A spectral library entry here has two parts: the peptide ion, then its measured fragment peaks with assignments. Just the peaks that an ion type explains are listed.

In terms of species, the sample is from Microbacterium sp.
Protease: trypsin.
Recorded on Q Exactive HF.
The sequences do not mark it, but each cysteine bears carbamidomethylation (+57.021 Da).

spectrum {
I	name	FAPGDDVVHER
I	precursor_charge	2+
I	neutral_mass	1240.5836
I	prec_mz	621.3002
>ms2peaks
110.0719 : 325 = immonium H
120.0811 : 999 = immonium F
175.1201 : 304 = y1
191.1182 : 373 = a2
441.2236 : 337 = y3
512.2465 : 245 = y9++
540.2921 : 275 = y4
926.4297 : 841 = y8
1023.4914 : 433 = y9
}
P(correct): 0.99